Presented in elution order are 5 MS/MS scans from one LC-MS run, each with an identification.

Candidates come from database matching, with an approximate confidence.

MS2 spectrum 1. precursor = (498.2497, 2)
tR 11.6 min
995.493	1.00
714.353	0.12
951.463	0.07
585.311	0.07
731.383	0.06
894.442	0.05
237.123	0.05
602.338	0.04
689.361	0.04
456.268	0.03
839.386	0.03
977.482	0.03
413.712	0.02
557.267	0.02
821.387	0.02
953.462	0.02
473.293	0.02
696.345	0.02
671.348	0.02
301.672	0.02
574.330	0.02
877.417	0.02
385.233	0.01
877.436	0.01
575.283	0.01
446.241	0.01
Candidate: TYEEAARR (confidence 0.99)
Modifications: none
Calculated mass: 994.4832 Da
Source protein: Small ribosomal subunit protein uS4 (rpsD, B8H053)
Organism: Caulobacter vibrioides
Peaks accounted for:
- 237.123: a2
- 301.672: y5(2+)
- 385.233: y3-NH3
- 456.268: y4-NH3
- 473.293: y4
- 585.311: y5-NH3
- 602.338: y5
- 714.353: y6-NH3
- 731.383: y6
- 821.387: b7
- 877.417: y7-NH3
- 894.442: y7
- 995.493: precursor

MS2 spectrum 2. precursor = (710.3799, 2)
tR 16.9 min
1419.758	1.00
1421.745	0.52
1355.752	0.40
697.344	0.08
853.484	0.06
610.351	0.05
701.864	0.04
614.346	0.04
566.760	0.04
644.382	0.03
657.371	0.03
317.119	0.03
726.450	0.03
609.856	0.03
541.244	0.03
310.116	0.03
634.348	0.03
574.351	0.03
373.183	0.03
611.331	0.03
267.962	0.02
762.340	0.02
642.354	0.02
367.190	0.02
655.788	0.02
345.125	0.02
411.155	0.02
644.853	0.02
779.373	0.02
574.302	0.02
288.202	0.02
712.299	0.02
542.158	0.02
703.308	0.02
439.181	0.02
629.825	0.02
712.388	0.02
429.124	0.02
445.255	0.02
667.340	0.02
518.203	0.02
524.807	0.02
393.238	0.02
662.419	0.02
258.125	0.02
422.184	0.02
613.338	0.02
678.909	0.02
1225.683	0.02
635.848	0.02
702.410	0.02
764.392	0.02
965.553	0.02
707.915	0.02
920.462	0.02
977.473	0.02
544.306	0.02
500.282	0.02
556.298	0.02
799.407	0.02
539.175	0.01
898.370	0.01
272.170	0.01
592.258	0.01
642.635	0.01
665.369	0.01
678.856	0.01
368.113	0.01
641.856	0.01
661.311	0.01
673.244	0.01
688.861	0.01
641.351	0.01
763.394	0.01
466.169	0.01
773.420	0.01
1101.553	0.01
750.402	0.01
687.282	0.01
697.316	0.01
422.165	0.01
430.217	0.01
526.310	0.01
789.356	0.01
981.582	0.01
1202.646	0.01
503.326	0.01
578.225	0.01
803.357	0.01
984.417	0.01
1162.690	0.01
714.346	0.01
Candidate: HGPM(+15.99)KPVGLTNPR (confidence 0.90)
Modifications: oxidation on M4
Calculated mass: 1418.7453 Da
Source protein: Methylenetetrahydrofolate--tRNA-(uracil-5-)-methyltransferase TrmFO (trmFO, Q9A566)
Organism: Caulobacter vibrioides
Peaks accounted for:
- 272.170: y2
- 439.181: b4
- 556.298: y10-NH3(2+)
- 609.856: y12-CH4SO(2+)
- 613.338: y11(2+)
- 641.856: y12(2+)
- 657.371: y6
- 701.864: precursor-NH3(2+)
- 763.394: b7
- 853.484: y8
- 981.582: y9
- 1225.683: y11
- 1419.758: precursor

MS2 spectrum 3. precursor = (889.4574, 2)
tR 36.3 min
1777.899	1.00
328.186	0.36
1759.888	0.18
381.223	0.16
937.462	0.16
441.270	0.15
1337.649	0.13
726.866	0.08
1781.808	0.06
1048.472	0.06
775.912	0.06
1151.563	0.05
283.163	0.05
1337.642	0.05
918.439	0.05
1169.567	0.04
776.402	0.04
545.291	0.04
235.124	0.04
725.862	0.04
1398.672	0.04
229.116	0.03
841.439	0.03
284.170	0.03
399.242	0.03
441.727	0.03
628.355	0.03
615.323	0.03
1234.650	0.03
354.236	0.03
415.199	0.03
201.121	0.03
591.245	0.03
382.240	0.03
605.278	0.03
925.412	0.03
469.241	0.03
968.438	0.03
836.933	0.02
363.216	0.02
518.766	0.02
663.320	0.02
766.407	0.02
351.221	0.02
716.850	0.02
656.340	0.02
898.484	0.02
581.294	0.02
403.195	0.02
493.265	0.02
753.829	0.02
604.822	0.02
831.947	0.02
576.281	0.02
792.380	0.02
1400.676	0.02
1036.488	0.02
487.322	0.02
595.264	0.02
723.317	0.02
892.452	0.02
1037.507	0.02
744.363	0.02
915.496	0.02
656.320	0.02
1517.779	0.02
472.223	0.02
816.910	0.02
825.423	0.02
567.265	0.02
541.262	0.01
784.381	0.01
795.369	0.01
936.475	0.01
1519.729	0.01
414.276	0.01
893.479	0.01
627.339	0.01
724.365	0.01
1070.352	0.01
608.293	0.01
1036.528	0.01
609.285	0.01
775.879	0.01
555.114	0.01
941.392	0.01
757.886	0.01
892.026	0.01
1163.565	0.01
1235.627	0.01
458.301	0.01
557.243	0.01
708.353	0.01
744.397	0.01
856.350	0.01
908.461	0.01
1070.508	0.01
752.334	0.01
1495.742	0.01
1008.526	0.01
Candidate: DIVIWDVGHQAYPHK (confidence 0.99)
Modifications: none
Calculated mass: 1776.8948 Da
Source protein: 1-deoxy-D-xylulose-5-phosphate synthase (dxs, B8GXC4)
Organism: Caulobacter vibrioides
Peaks accounted for:
- 201.121: a2
- 229.116: b2
- 284.170: y2
- 328.186: b3
- 381.223: y3
- 415.199: int. IWD
- 441.270: b4
- 469.241: y8(2+)
- 518.766: y9(2+)
- 576.281: y10(2+)
- 615.323: y5
- 627.339: b5
- 716.850: y12-H2O(2+)
- 724.365: b6-H2O
- 725.862: y12(2+)
- 766.407: y13-H2O(2+)
- 831.947: y14(2+)
- 841.439: b7
- 898.484: b8
- 937.462: y8
- 1036.528: y9
- 1151.563: y10
- 1163.565: b10
- 1337.642: y11
- 1777.899: precursor

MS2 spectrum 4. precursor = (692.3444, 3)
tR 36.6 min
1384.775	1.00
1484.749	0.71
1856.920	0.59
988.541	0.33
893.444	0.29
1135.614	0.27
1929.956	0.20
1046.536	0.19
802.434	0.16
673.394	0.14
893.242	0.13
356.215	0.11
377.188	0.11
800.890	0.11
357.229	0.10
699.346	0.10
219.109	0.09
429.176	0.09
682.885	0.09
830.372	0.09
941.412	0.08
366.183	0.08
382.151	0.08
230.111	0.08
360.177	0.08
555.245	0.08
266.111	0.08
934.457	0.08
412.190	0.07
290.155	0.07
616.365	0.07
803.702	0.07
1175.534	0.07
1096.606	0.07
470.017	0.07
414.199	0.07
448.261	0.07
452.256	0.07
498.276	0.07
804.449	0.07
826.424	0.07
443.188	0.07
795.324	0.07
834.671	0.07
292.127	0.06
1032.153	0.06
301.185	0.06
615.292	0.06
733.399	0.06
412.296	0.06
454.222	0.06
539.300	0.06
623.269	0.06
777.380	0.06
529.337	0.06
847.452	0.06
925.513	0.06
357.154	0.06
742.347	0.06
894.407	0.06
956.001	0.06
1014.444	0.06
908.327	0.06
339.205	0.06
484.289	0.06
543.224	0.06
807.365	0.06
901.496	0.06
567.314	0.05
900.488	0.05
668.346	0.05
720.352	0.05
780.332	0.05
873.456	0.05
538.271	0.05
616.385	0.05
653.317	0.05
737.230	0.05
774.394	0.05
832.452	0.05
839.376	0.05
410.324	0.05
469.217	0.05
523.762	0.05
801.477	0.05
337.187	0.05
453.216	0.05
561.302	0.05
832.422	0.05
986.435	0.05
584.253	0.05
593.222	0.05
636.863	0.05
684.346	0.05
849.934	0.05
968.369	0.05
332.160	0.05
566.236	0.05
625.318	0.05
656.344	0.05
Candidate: FAASVDPDHFSVEGSGVVVR (confidence 0.99)
Modifications: none
Calculated mass: 2074.0120 Da
Source protein: TonB-dependent receptor (CCNA_02895, A0A0H3CBQ7)
Organism: Caulobacter vibrioides
Peaks accounted for:
- 219.109: b2
- 290.155: b3
- 377.188: b4
- 529.337: y5
- 616.385: y6
- 673.394: y7
- 802.434: y8
- 849.934: y16(2+)
- 893.444: y17(2+)
- 901.496: y9
- 988.541: y10
- 1135.614: y11
- 1484.749: y14
- 1856.920: y18

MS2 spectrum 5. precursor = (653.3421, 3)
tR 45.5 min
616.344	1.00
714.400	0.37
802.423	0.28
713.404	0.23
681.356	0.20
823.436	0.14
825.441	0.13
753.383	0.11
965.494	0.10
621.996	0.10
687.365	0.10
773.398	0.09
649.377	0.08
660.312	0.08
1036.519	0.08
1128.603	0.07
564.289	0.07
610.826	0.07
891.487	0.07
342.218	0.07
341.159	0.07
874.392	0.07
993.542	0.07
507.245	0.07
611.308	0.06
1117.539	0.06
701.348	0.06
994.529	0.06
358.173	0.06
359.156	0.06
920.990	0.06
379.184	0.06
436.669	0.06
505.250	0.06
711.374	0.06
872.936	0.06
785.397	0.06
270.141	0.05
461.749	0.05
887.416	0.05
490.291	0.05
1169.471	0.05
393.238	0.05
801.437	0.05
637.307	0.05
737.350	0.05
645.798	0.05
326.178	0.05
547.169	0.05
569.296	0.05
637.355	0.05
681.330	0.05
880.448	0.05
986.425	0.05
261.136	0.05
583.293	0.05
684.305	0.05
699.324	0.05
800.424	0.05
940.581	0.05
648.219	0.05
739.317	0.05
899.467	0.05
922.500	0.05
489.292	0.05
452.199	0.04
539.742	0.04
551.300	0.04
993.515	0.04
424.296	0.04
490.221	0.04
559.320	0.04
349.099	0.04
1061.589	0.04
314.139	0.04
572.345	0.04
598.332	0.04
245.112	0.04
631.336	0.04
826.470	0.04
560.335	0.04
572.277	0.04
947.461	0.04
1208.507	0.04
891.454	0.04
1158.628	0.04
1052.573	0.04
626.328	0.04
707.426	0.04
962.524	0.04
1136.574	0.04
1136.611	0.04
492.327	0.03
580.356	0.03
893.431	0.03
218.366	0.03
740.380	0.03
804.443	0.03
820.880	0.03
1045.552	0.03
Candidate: IGADPLGGAAVAYWGAIAER (confidence 0.90)
Modifications: none
Calculated mass: 1957.0058 Da
Source protein: Phosphoglucomutase (CCNA_00083, A0A0H3C2P3)
Organism: Caulobacter vibrioides
Peaks accounted for:
- 358.173: y3-NH3
- 559.320: y5
- 598.332: y6-H2O
- 616.344: y6
- 681.356: b8
- 687.365: y14-H2O(2+)
- 785.397: y7-NH3
- 801.437: y16(2+)
- 802.423: y7
- 823.436: b10
- 922.500: b11
- 947.461: y8-H2O
- 965.494: y8
- 993.542: b12
- 1036.519: y9

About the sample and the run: The sample was taken from Caulobacter vibrioides NA1000. Sample conditions: strain: NA1000; material: whole cells. For digestion, trypsin was used. MS instrument: timsTOF Pro.